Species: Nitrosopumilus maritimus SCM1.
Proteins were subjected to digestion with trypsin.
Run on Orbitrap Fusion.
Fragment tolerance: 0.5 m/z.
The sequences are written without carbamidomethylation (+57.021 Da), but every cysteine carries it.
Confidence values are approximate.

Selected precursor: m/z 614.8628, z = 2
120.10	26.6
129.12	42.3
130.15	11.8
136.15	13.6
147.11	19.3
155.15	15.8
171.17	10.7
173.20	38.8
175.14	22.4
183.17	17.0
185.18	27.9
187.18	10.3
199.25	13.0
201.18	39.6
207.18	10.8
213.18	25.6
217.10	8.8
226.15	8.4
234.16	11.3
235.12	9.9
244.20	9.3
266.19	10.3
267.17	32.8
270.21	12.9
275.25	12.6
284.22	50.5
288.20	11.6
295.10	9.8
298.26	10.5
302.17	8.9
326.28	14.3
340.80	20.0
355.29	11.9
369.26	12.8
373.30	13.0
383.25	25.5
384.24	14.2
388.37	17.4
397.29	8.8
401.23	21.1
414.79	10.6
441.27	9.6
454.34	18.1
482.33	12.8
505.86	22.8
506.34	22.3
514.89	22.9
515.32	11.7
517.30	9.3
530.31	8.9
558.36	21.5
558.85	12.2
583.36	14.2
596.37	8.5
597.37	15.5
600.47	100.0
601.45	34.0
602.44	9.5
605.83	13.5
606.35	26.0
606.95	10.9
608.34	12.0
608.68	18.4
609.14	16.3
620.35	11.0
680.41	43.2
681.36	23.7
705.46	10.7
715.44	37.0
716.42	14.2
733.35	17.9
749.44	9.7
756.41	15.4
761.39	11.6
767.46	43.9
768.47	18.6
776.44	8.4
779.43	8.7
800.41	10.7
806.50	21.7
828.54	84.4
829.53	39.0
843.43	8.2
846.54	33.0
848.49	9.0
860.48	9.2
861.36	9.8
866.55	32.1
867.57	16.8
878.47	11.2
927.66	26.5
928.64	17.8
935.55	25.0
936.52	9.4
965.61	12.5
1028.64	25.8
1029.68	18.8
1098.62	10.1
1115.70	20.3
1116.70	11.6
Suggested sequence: LSTVIDPDLKK (99%)
Modifications: none | Elemental formula: C55H97N13O18 | Intensity explained: 43% | Bond coverage: 9 of 10 | From protein: Iron-sulfur cluster carrier protein (Nmar_1234, A9A1F1) | Protein positions: 11-21 | Species: Nitrosopumilus maritimus | Precursor neutral mass: 1227.711 Da
Peak identities:
ion	m/z
y1-18	129.12
y1	147.11
a2	173.20
b2-18	183.17
b2	201.18
y2	275.25
b3-18	284.22
b3	302.17
a4	373.30
b4-18	383.25
y3	388.37
b4	401.23
y7(2+)	414.79
y9(2+)	514.89
y10(2+)	558.36
y5-17	583.36
y5	600.47
y5 13C	601.45
precursor-18(2+)	605.83
y6	715.44
y6 13C	716.42
y7	828.54
y7 13C	829.53
y8	927.66
y8 13C	928.64
y9	1028.64
y9 13C	1029.68
y10-17	1098.62
y10	1115.70
y10 13C	1116.70